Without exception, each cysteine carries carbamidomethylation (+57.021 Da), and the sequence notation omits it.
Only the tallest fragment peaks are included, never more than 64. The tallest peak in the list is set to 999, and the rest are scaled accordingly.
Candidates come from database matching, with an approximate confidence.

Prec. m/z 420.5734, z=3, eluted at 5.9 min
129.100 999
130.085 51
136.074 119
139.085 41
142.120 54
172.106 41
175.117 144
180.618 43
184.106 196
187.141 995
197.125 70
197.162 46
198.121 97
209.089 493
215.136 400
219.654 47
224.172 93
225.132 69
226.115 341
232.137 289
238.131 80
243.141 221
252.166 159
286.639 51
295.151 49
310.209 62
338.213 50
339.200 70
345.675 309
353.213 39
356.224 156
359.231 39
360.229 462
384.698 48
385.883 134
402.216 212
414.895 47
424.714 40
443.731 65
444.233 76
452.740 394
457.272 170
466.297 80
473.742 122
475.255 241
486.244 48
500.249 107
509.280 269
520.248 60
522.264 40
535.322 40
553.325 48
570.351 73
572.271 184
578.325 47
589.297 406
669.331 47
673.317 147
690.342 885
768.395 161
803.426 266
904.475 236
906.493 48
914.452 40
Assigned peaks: 172.106 y3-NH3 2+, 175.117 y1, 180.618 y3 2+, 187.141 IT-CO internal, 197.125 IT-H2O internal, 215.136 IT internal, 225.132 b2-H2O, 226.115 b2-NH3, 232.137 y2, 238.131 y4 2+, 243.141 b2, 286.639 y5-NH3 2+, 295.151 y5 2+, 338.213 b3-H2O, 339.200 b3-NH3, 345.675 y6 2+, 356.224 b3, 360.229 y3, 402.216 y7 2+, 414.895 prec-NH3 3+, 443.731 y8-H2O 2+, 452.740 y8 2+, 457.272 b4, 475.255 y4, 509.280 y9 2+, 553.325 b5-NH3, 570.351 b5, 572.271 y5-NH3, 589.297 y5, 673.317 y6-NH3, 690.342 y6, 803.426 y7, 904.475 y8
Proposed peptide: NKITITNDKGR (99%)
Mods: none
Calculated mass: 1258.6993 Da
Explained intensity: 67%
Bond coverage: 9 of 10

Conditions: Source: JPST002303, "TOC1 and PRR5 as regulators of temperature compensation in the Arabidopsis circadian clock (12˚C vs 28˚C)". The sample was sourced from Arabidopsis thaliana. Enzyme: trypsin. Instrument: Orbitrap Exploris 480; fragmentation: HCD.